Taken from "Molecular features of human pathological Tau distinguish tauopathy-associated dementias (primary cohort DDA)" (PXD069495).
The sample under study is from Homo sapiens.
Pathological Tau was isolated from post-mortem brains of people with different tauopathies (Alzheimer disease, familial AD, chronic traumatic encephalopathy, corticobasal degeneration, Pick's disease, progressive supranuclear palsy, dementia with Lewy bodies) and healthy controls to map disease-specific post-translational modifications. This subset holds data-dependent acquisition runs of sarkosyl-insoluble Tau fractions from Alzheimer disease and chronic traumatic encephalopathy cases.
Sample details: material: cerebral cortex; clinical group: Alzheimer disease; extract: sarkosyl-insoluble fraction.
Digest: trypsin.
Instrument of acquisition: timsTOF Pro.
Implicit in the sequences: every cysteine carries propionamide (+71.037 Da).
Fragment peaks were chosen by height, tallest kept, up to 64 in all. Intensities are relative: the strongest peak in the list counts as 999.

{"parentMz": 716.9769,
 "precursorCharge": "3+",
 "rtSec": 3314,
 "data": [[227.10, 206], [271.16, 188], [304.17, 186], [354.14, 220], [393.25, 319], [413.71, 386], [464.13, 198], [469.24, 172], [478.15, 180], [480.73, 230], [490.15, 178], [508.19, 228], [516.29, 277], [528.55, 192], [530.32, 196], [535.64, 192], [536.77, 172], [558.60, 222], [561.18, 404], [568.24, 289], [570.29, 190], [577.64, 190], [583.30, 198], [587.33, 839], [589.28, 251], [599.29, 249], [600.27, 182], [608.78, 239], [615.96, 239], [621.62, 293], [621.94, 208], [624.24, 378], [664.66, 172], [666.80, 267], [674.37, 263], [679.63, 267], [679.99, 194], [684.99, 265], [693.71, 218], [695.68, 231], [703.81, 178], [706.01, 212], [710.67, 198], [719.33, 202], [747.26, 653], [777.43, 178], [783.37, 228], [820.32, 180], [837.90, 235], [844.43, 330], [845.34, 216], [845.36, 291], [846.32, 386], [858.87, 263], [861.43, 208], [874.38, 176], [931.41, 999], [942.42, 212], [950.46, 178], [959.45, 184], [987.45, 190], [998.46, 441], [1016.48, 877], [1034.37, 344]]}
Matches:
1) TGEPCCDWVGDEGAGHFVK | fairly high, 90%
Mods: only the fixed ones | Molecular formula: C92H133N25O31S2 | Calculated mass: 2147.9041 Da | Precursor mass error: +2.2 ppm | Share of listed intensity explained: 40% | Bond coverage: 8 of 18 | Protein: 6-phosphogluconate dehydrogenase, decarboxylating (PGD, P52209) | Residues: 166-184 | Taxon: Homo sapiens
Identified fragments: 393.25 y3 | 413.71 y8-H2O++ | 464.13 int CCD | 530.32 y4 | 561.18 int PCCD | 587.33 y5 | 747.26 int PCCDW | 844.43 y8 | 846.32 int PCCDWV | 874.38 y15-NH3++ | 931.41 y16++ | 942.42 y9-NH3 | 959.45 y9 | 998.46 y10-H2O | 1016.48 y10 | 1034.37 b8